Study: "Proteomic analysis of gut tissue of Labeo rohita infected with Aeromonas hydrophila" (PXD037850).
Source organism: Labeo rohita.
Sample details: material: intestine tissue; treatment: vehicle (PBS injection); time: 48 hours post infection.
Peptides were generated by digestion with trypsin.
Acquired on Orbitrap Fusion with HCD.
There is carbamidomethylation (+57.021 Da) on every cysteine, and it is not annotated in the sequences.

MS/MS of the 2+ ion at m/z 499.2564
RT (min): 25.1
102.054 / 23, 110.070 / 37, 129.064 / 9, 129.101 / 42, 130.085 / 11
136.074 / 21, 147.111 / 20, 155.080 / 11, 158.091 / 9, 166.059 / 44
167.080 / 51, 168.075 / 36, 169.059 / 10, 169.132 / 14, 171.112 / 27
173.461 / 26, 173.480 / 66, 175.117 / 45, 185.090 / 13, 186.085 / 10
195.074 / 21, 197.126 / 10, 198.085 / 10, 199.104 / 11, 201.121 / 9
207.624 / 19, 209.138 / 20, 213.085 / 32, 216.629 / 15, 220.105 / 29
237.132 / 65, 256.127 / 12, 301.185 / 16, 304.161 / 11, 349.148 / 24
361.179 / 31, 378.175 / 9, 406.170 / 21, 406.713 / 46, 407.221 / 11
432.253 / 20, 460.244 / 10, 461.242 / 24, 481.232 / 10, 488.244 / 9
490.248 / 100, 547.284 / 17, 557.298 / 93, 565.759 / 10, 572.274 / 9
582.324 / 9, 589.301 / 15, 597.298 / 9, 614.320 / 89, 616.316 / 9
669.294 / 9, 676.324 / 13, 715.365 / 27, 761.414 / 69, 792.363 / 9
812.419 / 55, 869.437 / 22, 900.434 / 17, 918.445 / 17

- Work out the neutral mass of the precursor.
  M = (m/z − 1.00728) × 2 = 996.498 Da.

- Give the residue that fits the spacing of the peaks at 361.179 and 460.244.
  The residue mass of valine (V) is 99.068, which matches the gap of 99.065.

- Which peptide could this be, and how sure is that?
    QGPTGPVGER: 0.99

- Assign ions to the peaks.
  490.248 is parent-H2O++; 557.298 is y5+; 614.320 is y6+; 812.419 is y8+; 406.713 is y8++; 175.117 is y1+; 168.075 is b2-H2O+; 361.179 is y3+; 715.365 is y7+; 102.054 is Imm-E; 869.437 is y9+; 256.127 is internal-GPT; 304.161 is y2+; 460.244 is y4+; 186.085 is b2+; 169.059 is b2-NH3+; 158.091 is a2+; 597.298 is y6-NH3+

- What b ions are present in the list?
  b2.

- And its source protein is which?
  Collagen alpha-1(I) chain (H4Q32_017025, A0ABQ8M7K3), residues 966 to 975 (other genes whose proteins hold it: 1).

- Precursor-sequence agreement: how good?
  We calculate m/z 499.2567, so the error is -0.6 ppm.

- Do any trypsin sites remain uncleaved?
  Missed cleavages: none.